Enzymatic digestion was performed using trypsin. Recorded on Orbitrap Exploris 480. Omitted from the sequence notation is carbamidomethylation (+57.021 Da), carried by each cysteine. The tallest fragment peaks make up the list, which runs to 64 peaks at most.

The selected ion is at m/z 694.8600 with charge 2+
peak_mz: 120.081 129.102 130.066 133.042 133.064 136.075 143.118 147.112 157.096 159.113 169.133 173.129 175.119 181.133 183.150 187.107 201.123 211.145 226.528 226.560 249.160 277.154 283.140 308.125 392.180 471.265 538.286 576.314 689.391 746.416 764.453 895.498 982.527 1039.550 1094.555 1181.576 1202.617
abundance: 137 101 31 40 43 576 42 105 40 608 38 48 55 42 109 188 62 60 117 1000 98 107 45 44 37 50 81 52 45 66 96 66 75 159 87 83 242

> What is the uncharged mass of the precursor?
(m/z − 1.00728) × 2 = 1387.705 Da.

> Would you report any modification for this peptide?
The answer is no.

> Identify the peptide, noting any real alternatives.
SVYGSMLLDYLK
Est. probability: 0.99

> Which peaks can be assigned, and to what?
159.113: a2, 136.075: immonium Y, 1202.617: y10, 187.107: b2, 1039.550: y9, 277.154: internal YL, 147.112: y1, 129.102: y1-H2O, 249.160: internal YL-CO, 764.453: y6, 538.286: y4, 982.527: y8, 895.498: y7, 308.125: internal YGS, 392.180: internal LDY

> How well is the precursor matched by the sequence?
The m/z calculates to 694.8601, so the error is -0.2 ppm.